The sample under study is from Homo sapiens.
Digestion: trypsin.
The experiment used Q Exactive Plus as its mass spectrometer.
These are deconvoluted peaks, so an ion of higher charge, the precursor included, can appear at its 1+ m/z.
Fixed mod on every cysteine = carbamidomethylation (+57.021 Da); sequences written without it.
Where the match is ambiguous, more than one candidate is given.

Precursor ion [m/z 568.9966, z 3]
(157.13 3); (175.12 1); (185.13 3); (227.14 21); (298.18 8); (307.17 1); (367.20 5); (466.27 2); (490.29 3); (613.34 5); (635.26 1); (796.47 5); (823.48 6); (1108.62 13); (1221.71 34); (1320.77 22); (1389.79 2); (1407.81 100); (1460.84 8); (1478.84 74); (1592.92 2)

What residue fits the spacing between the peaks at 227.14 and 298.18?
A residue mass of 71.04, that of alanine (A), matches the observed gap of 71.04.

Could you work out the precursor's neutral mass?
M = (m/z − 1.00728) × 3 = 1703.968 Da.

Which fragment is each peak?
175.12 = y1 +R, 613.34 = y5, 307.17 = y5^2+, 823.48 = y7 +PL, 490.29 = y8^2+ +R, 1108.62 = y9 +E, 1221.71 = y10 +L, 1320.77 = y11 +V, 1407.81 = y12 +S, 1478.84 = y13 +A, 796.47 = y14^2+ +L, 227.14 = b2 +[Acetyl]-AL, 298.18 = b3 +A, 1389.79 = y12-18, 1460.84 = y13-18, 367.20 = b4-18, 466.27 = b5-18, 157.13 = internal-LA-28, 185.13 = internal-LA

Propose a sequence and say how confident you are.
#1 [Acetyl]-ALASVLERPLPVNQR (99%)

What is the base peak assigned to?
That's y12 at m/z 1407.81, in other words the last 12 residues (SVLERPLPVNQR), charge 1+.